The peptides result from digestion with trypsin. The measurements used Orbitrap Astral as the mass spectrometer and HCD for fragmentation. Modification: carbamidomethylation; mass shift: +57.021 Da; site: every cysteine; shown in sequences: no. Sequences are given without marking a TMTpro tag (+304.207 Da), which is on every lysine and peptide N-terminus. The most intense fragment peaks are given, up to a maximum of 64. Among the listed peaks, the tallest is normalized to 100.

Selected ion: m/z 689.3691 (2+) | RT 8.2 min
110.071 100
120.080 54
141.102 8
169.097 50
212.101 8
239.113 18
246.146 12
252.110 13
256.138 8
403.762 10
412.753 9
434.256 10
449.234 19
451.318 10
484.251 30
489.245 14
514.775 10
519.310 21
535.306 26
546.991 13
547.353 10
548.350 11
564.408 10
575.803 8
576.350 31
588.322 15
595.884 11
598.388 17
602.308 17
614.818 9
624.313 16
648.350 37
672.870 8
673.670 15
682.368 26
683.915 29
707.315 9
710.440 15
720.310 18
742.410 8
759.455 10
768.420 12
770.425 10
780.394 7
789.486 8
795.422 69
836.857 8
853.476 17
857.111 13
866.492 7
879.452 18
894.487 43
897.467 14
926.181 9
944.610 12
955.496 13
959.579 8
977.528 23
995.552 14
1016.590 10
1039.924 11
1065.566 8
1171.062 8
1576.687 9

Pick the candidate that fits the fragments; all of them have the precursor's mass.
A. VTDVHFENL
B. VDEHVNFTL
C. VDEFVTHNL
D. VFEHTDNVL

C - VDEFVTHNL.

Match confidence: 0.98
Assigned peaks: 110.071 (imm(H)); 120.080 (imm(F)); 246.146 (y2); 484.251 (y4); 519.310 (b2); 614.818 (b8-H2O^2); 648.350 (b3); 795.422 (b4); 866.492 (a5); 894.487 (b5); 977.528 (b6-H2O); 995.552 (b6)